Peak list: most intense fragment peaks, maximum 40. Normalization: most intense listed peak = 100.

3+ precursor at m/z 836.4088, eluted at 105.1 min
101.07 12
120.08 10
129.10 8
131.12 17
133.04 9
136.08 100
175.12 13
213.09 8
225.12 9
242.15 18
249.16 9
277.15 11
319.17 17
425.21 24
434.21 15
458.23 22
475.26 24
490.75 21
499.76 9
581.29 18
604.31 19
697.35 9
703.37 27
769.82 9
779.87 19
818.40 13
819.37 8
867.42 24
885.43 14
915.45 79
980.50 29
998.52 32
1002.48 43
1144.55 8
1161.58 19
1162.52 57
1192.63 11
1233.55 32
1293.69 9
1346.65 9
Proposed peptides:
#1 TPLEGAQTSIYLAC[Carbamidomethyl]SPDVEGVSGR, probability 98%
Modified residues: carbamidomethylation on C14
Elemental formula: C106H171N29O39S
Theoretical neutral mass: 2506.2010 Da
Share of listed intensity explained: 76%
Ion assignments:
| m/z | ion |
|---|---|
| 101.07 | immonium Q |
| 133.04 | immonium C(cam) |
| 136.08 | immonium Y |
| 175.12 | y1 |
| 213.09 | internal PD |
| 249.16 | internal IY-CO |
| 277.15 | internal IY |
| 319.17 | y3 |
| 458.23 | y9++ |
| 475.26 | y5 |
| 604.31 | y6 |
| 697.35 | b7 |
| 703.37 | y7 |
| 818.40 | y8 |
| 867.42 | b9-H2O |
| 885.43 | b9 |
| 915.45 | y9 |
| 980.50 | b10-H2O |
| 998.52 | b10 |
| 1002.48 | y10 |
| 1144.55 | b11-NH3 |
| 1161.58 | b11 |
| 1162.52 | y11 |
| 1233.55 | y12 |
| 1346.65 | y13 |

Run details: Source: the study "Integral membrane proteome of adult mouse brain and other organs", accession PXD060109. The analysed material came from Mus musculus. Proteins were digested with trypsin.